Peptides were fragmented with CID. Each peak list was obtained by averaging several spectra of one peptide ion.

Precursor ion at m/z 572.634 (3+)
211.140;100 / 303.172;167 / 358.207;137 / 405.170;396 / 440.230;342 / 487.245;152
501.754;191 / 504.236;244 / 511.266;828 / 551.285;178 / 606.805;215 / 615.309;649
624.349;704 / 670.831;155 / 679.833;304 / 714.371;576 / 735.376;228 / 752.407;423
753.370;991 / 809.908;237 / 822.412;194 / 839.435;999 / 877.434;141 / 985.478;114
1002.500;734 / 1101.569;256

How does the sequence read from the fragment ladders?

The precursor's neutral mass is 1714.880 Da, given m/z 572.634 and charge 3+.

y ions read from the C-terminal end; the starting point is water plus a proton (19.018):
y2 303.172: +284.154 = a gap that could be Q + R
y3 440.230: +137.058 = H
y4 511.266: +71.036 = A
y5 624.349: +113.083 = L/I
y6 752.407: +128.058 = Q
y7 839.435: +87.028 = S
y8 1002.500: +163.065 = Y
y9 1101.569: +99.069 = V
Difference between MH+ and the last y ion: 614.32 = a gap of unknown composition

Beginning at a proton (1.007), read the b ions from the N-terminus:
b2 211.140: +210.133 = a gap that could be L/I + P
b3 358.207: +147.067 = F
b4 487.245: +129.038 = E
b5 615.309: +128.064 = Q
b6 714.371: +99.062 = V
b7 877.434: +163.063 = Y

Together the steps give [gap 210.133]FEQVYSQLAH[gap 284.154], with each open stretch written as its mass. Leu and Ile weigh the same, so both are written L.

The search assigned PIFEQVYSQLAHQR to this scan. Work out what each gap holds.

Gap 210.133 -> PI (210.137)
Gap 284.154 -> QR (284.160)
Peptide mass: 1714.879 Da (calculated).

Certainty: 99%
Fragment assignments: y7 839.435, y12^2 753.370, y4 511.266, y8 1002.500, y5 624.349, b5 615.309, b6 714.371, y6 752.407, FEQ internal 405.170, y3 440.230, y11^2 679.833, y9 1101.569, FEQV internal 504.236, y13^2 809.908, y6-NH3 735.376, y10-NH3^2 606.805, y7-NH3 822.412, y8^2 501.754, y9^2 551.285, y2 303.172, y11-H2O^2 670.831, b4 487.245, b7 877.434, b3 358.207, y8-NH3 985.478, b2 211.140